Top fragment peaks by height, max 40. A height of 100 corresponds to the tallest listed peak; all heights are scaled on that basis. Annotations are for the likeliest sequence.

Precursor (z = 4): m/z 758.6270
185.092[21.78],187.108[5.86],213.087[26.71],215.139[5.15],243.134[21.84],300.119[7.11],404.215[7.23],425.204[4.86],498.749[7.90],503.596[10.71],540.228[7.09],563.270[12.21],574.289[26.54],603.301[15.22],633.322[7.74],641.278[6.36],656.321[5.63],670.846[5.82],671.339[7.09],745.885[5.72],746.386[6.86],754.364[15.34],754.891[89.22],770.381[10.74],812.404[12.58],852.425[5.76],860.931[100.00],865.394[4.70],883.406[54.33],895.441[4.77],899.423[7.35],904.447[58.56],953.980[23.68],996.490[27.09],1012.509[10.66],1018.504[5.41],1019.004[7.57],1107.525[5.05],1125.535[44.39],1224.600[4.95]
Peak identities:
ion	m/z
a2	185.092
internal-VS	187.108
b2	213.087
internal-TL	215.139
internal-LE	243.134
internal-SPD	300.119
y4	404.215
internal-PPTE	425.204
y14(3+)	503.596
b5	540.228
y16(3+)	574.289
y17(3+)	603.301
y6	633.322
b6	641.278
y12(2+)	670.846
y14-H2O(2+)	745.885
y14-H2O(2+) iso1	746.386
b7	754.364
y14(2+)	754.891
y7	770.381
y15(2+)	812.404
y16-NH3(2+)	852.425
y16(2+)	860.931
b8-H2O	865.394
b8	883.406
y17-H2O(2+)	895.441
y8	899.423
y17(2+)	904.447
y18(2+)	953.980
b9	996.490
y9	1012.509
y19(2+)	1018.504
y19(2+) iso1	1019.004
b10-H2O	1107.525
b10	1125.535
b11	1224.600
Possible peptides:
1. DPPTETLELEVSPDPASQILEHTQGAEK [leaning]
2. PDPTETLELEVSPDPASQILEHTQGAEK [doubtful]

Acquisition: Derived from Homo sapiens. Digestion was done with trypsin. The method of fragmentation was HCD.